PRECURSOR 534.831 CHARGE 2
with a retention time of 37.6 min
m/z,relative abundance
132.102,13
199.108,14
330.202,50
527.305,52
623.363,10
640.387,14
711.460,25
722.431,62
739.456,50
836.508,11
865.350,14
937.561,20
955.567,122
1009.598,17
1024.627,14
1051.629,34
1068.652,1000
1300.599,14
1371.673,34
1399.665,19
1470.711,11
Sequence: RVRDIVPTL
Chance of being right: 99%
Modifications: none; Formula: C47H85N15O13; Explained intensity: 82%; Bonds covered: 5 of 8; From protein: 2-hydroxyacyl-CoA lyase 2 (ILVBL, A1L0T0); Residues whose order the peaks leave open: R1-D4
Marked peaks:
- 132.102: y1
- 330.202: y3
- 527.305: b4
- 640.387: b5
- 739.456: b6
- 836.508: b7
- 937.561: b8
- 623.363: b5-NH3
- 722.431: b6-NH3
- 711.460: a6
- 1068.652: p

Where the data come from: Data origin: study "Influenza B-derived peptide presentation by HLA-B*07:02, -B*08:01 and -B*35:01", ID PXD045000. The sample under study is from Homo sapiens. Sample conditions: strain: C1R.B*07:02; material: B-lymphoblastoid cells; genotype: transfected with HLA-B*07:02; treatment: uninfected; extract: HLA class I peptides immunopurified with W6/32 antibody; fraction: pool 1. No protease digestion was performed before the peptides were measured. For these measurements the instrument was Q Exactive.